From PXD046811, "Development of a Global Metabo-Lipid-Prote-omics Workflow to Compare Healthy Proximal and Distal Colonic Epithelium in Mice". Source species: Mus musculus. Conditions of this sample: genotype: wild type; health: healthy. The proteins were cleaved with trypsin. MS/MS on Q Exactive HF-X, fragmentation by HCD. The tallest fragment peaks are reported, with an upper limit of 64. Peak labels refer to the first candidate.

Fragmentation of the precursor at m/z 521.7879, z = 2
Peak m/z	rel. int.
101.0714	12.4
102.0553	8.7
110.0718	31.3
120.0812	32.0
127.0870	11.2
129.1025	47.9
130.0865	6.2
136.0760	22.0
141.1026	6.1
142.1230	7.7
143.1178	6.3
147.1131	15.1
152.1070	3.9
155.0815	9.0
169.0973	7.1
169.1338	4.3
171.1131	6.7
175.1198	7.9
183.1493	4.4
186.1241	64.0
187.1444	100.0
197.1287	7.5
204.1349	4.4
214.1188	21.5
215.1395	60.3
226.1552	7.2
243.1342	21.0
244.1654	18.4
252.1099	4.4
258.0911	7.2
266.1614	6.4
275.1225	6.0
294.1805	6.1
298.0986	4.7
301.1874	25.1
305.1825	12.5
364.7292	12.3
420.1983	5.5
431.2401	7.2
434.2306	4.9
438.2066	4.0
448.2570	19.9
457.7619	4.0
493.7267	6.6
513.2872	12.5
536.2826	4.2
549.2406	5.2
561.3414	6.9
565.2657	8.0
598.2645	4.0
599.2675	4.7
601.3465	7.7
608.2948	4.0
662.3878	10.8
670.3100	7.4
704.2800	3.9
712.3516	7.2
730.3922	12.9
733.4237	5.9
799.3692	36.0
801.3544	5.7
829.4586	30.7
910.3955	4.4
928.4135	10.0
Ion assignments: 147.11 -> y1+ +K | 294.18 -> y2+ +F | 431.24 -> y3+ +H | 601.35 -> y5+ +GI | 730.39 -> y6+ +E | 829.46 -> y7+ +V | 214.12 -> b2+ +NV | 129.10 -> y1-H2O+ | 130.09 -> y1-NH3+ | 186.12 -> a2+ | 102.06 -> E immonium | 110.07 -> H immonium | 120.08 -> F immonium
Matches:
* NVVEGIHFK	99%
Monoisotopic mass: 1041.5607 Da
Backbone bonds with an ion: 6 of 8
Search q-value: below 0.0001
Species: Mus musculus
Precursor neutral mass: 1041.561 Da
Order not shown by the fragments: N1-V2, G5-I6